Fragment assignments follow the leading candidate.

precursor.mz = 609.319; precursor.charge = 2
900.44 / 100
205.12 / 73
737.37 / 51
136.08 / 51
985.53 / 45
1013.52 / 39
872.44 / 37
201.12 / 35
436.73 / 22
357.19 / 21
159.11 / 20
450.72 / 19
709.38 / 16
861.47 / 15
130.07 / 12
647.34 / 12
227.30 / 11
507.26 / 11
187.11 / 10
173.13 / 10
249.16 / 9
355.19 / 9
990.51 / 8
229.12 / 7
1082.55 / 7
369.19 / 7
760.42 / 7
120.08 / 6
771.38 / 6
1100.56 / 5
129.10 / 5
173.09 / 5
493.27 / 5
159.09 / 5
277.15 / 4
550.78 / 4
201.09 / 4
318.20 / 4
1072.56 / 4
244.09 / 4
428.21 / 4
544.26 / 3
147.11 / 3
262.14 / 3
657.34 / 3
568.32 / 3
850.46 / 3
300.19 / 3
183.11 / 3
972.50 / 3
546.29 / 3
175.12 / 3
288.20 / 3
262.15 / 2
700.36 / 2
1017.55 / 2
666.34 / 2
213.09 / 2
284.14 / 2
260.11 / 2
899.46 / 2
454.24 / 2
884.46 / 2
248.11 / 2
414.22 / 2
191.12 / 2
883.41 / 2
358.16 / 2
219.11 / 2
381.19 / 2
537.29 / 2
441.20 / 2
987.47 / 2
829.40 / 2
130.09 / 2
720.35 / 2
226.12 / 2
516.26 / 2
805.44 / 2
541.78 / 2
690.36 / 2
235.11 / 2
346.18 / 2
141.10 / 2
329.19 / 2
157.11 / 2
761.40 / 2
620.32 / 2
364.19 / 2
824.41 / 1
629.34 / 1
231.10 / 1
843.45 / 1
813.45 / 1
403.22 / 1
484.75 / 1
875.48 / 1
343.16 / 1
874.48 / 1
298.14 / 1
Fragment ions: b7 at 900.44, y2 at 205.12, b6 at 737.37, imm. Y at 136.08, a8 at 985.53, b8 at 1013.52, a7 at 872.44, LS internal at 201.12, b3 at 357.19, b7²⁺ at 450.72, a6 at 709.38, b8²⁺ at 507.26, y2-H2O at 187.11, LS-CO internal at 173.13, YL-CO internal at 249.16, b9-H2O at 1082.55, b6²⁺ at 369.19, b9 at 1100.56, a2 at 173.09, imm. W at 159.09, YL internal at 277.15, b9²⁺ at 550.78, b2 at 201.09, y3 at 318.20, a9 at 1072.56, PPWY internal at 544.26, PPWYL internal at 657.34, y3-H2O at 300.19, LS-H2O internal at 183.11, y8 at 1017.55, PW internal at 284.14, b4 at 454.24, b7-NH3 at 883.41, PPW internal at 381.19, RPPW internal at 537.29, b6-NH3 at 720.35, b9-H2O²⁺ at 541.78, YLS-H2O internal at 346.18, a3 at 329.19, YLS internal at 364.19, y7-H2O at 843.45
Peptide call: AERPPWYLSV
Posterior probability: 99%
Calculated mass: 1216.6241 Da
Share of listed intensity explained: 72%
Bonds covered: 7 of 9
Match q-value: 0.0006
Cleavage: one end was not made by the enzyme

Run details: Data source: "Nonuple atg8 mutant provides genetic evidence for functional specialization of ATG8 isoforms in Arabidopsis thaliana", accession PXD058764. The sample is from Arabidopsis thaliana. Proteins were cut into peptides with trypsin. Fragmentation by HCD; spectra measured on Orbitrap Exploris 480.